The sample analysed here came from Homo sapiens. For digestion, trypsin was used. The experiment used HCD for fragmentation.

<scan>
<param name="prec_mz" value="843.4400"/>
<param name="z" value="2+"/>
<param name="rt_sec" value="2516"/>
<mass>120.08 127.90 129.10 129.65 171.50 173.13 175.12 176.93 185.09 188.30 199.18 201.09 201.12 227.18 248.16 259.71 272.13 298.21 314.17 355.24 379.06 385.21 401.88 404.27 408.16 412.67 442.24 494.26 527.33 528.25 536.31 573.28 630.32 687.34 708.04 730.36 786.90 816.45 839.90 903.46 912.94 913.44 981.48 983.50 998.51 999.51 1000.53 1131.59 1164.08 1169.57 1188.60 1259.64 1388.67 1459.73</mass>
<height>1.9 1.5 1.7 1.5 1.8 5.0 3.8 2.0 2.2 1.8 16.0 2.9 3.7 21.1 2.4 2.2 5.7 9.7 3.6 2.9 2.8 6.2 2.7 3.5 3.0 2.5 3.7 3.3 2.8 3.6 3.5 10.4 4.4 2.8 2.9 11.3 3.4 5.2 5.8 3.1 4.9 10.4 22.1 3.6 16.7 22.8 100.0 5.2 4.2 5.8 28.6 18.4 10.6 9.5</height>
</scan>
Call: LLAEAGMPSPEWTKR (fairly high, 90%)
Calculated mass: 1684.8607 Da | Mass error: +2.8 ppm | Matched intensity: 62% | Order not fixed by the main ion series: P8-S9, P10-W12, T13-K14
Peak identities:
- y1, 175.12
- y3, 404.27
- y6, 816.45
- y8, 1000.53
- y9, 1131.59
- y10, 1188.60
- y11, 1259.64
- y11^2, 630.32
- y12, 1388.67
- y13, 1459.73
- y13^2, 730.36
- y14^2, 786.90
- b2, 227.18
- b3, 298.21
- y8-NH3, 983.50
- a2, 199.18
- PS internal, 185.09
- AE internal, 201.09
- AEA internal, 272.13
- LAE internal, 314.17
- LAEA internal, 385.21